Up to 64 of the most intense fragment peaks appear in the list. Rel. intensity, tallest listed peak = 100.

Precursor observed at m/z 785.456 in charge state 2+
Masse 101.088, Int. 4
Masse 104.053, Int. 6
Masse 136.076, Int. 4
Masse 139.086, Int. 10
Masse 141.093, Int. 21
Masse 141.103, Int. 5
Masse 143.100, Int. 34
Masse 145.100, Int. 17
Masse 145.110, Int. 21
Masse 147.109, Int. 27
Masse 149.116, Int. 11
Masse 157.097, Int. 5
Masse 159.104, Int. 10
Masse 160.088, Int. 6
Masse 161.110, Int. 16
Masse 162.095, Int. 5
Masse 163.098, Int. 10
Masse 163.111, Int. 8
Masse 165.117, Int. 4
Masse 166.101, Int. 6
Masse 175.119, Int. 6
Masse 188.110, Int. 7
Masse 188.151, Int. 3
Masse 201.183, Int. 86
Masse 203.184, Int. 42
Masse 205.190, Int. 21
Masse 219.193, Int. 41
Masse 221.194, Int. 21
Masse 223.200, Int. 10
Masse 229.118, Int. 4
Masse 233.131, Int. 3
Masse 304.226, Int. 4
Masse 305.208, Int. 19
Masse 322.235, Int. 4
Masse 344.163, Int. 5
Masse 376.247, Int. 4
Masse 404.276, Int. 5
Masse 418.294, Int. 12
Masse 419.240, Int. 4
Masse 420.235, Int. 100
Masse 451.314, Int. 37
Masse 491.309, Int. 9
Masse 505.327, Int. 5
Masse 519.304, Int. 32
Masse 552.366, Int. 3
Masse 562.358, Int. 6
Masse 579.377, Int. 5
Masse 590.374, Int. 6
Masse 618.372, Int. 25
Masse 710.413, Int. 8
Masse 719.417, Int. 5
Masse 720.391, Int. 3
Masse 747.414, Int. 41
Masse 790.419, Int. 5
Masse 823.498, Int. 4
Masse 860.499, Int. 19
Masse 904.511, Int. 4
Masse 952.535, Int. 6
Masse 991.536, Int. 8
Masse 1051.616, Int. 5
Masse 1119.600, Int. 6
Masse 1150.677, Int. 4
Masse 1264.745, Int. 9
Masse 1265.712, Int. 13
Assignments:
104.05 imm M
305.21 intact tag
420.24 b1
451.31 y1
491.31 a2
519.30 b2
579.38 y2
590.37 a3
618.37 b3
710.41 y3
719.42 a4
747.41 b4
823.50 y4
860.50 b5
952.54 y5
991.54 b6
1051.62 y6
1119.60 b7
1150.68 y7
Call: [+304.2054]-DVVEIMQK[+304.2054]
Confidence in the match: almost certain, 99%
Close rivals: nothing close
PTMs: an iTRAQ 8-plex tag on the N-terminus and an iTRAQ 8-plex tag on K8
Formula: C55[13C]14H120N16[15N]2O20S
Share of listed intensity explained: 38%
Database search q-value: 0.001
Taxon: Microcystis aeruginosa
Neutral mass: 1568.897 Da
Residues the ladder does not order: none

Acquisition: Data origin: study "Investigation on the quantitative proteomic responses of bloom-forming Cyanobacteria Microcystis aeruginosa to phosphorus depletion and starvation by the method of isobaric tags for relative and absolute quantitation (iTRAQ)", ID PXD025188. Sample source (organism): Microcystis aeruginosa. The sample: strain: FACHB-905; material: cells; medium: BG-11 with varied phosphorus; time: 7 days; mixed conditions: phosphorus 5.4 mg/L (2 replicates), 0.054 mg/L (3 replicates), 0 mg/L (3 replicates); fraction: SCX fraction 6. The proteins had been digested by trypsin. Fragment spectra were generated by HCD and measured on Q Exactive HF.